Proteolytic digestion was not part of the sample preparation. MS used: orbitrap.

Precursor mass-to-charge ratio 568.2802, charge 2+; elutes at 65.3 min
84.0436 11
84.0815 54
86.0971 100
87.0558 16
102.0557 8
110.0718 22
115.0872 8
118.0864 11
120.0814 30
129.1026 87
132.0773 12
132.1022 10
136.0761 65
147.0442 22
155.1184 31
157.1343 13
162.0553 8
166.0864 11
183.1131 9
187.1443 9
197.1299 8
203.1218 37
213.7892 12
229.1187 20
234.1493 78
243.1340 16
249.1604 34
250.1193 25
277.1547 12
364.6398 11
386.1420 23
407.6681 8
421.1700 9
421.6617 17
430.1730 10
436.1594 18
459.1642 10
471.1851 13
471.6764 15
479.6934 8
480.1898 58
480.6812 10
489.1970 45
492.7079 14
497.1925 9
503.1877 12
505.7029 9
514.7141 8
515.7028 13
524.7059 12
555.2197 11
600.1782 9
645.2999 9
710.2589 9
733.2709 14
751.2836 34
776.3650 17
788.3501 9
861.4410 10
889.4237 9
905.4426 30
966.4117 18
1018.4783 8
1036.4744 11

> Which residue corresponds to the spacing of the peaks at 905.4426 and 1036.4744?
The gap equals 131.0318 and corresponds to methionine (M), which has a residue mass of 131.0405.

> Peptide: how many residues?
9 amino acid residues.

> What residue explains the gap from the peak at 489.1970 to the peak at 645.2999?
Gap: 156.1029 | Match: arginine (R) | Residue mass: 156.1011

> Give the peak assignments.
84.0436: immonium E-H2O
86.0971: immonium L/I
102.0557: immonium E
118.0864: y1
203.1218: a2
229.1187: y2-H2O
471.1851: b4-H2O
489.1970: b4
645.2999: b5
889.4237: b7
905.4426: y7
1018.4783: b8
1036.4744: y8

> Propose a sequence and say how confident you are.
- VMEERMIEV (confident)

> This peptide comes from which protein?
Ninein (NIN, Q8N4C6), residues 2035 to 2043.